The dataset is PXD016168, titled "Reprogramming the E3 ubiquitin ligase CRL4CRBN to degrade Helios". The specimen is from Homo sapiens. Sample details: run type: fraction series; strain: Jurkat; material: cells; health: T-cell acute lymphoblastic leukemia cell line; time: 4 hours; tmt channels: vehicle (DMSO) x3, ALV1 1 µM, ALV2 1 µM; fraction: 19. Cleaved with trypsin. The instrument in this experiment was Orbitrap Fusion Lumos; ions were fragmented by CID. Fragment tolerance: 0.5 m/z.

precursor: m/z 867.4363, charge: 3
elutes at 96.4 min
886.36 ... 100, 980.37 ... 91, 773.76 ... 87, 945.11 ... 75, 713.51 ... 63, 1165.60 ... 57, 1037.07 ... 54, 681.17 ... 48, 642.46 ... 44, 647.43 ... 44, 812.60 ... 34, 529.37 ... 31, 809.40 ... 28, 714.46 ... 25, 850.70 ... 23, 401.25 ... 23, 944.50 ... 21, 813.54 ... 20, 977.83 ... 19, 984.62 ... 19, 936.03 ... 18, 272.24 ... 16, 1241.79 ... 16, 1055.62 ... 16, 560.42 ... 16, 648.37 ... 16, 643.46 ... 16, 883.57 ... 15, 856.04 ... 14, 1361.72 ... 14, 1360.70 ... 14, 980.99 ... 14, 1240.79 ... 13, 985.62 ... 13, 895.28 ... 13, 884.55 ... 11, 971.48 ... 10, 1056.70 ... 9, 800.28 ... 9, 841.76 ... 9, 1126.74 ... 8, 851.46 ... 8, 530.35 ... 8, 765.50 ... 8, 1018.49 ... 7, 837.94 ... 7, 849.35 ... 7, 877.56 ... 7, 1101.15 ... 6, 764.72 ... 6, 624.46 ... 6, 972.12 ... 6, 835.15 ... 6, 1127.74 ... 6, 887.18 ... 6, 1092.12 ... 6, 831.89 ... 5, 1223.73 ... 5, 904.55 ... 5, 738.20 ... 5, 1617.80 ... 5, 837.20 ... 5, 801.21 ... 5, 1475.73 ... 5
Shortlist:
- [TMT6plex]-ASTASPC[Carbamidomethyl]NN[Deamidated]NINAATAVALQEPR [0.45]
- [TMT6plex]-ASTASPC[Carbamidomethyl]NNN[Deamidated]INAATAVALQEPR [0.40]
- [TMT6plex]-ASTASPC[Carbamidomethyl]N[Deamidated]NNINAATAVALQEPR [0.10]
The fragments leave the site open.
Protein: La-related protein 4 (LARP4, Q71RC2)
What each peak is (top candidate):
886.36 ... 100 "?", 980.37 ... 91 "b18^2", 773.76 ... 87 "b13^2", 945.11 ... 75 "?", 713.51 ... 63 "y6", 1165.60 ... 57 "?", 1037.07 ... 54 "?", 681.17 ... 48 "b11^2", 642.46 ... 44 "y5", 647.43 ... 44 "b5", 812.60 ... 34 "y7", 529.37 ... 31 "y4", 809.40 ... 28 "?", 714.46 ... 25 "y6 13C", 850.70 ... 23 "b15-H2O^2", 401.25 ... 23 "y3", 944.50 ... 21 "b17^2", 813.54 ... 20 "y7 13C", 977.83 ... 19 "y18^2", 984.62 ... 19 "y9", 936.03 ... 18 "?", 272.24 ... 16 "y2", 1241.79 ... 16 "?", 1055.62 ... 16 "y10", 560.42 ... 16 "b4", 648.37 ... 16 "b5 13C", 643.46 ... 16 "y5 13C", 883.57 ... 15 "y8", 856.04 ... 14 "?", 1361.72 ... 14 "b11 13C", 1360.70 ... 14 "b11", 980.99 ... 14 "?", 1240.79 ... 13 "y12", 985.62 ... 13 "y9 13C", 895.28 ... 13 "b16^2", 884.55 ... 11 "?", 971.48 ... 10 "?", 1056.70 ... 9 "?", 800.28 ... 9 "?", 841.76 ... 9 "?", 1126.74 ... 8 "y11", 851.46 ... 8 "?", 530.35 ... 8 "y4 13C", 765.50 ... 8 "?", 1018.49 ... 7 "b8", 837.94 ... 7 "?", 849.35 ... 7 "y16^2", 877.56 ... 7 "?", 1101.15 ... 6 "?", 764.72 ... 6 "?", 624.46 ... 6 "y5-H2O", 972.12 ... 6 "?", 835.15 ... 6 "?", 1127.74 ... 6 "y11 13C", 887.18 ... 6 "?", 1092.12 ... 6 "?", 831.89 ... 5 "?", 1223.73 ... 5 "y12-NH3", 904.55 ... 5 "b7", 738.20 ... 5 "b12^2", 1617.80 ... 5 "?", 837.20 ... 5 "?", 801.21 ... 5 "?", 1475.73 ... 5 "?"